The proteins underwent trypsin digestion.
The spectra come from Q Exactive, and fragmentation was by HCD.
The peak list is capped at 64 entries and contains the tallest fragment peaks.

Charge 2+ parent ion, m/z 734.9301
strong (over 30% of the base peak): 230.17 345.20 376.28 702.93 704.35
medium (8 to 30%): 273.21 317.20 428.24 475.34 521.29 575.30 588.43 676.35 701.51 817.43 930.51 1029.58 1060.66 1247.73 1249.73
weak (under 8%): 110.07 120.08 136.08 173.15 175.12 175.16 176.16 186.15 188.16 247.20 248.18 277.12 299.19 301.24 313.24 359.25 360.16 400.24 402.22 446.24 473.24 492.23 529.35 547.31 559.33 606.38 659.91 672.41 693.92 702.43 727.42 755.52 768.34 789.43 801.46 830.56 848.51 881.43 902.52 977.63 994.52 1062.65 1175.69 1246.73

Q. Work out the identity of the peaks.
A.
120.08  Imm-F
230.17  tag ion
317.20  a1+
345.20  b1+
359.25  y1-NH3+
376.28  y1+
428.24  b2-CH4SO+
475.34  y2+
492.23  b2+
575.30  b3-CH4SO+
588.43  y3+
701.51  y4+
702.93  precursor-CH4SO++
704.35  b4-CH4SO+
768.34  b4+
817.43  b5-CH4SO+
830.56  y5+
881.43  b5+
930.51  b6-CH4SO+
977.63  y6+
994.52  b6+
1029.58  b7-CH4SO+
1060.66  y7-CH4SO+

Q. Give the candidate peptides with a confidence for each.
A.
* (tmt)-DM(ox)FEILVK(tmt) (very strong)

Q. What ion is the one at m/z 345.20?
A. m/z 345.20 is labelled b1+, which refers to the first residue (D), charge 1+.

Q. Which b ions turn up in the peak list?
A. b1, b2, b4, b5 and b6.

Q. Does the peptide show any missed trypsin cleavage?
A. None.

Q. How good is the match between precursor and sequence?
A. Error in ppm: +3.0 (calculated m/z 734.9279).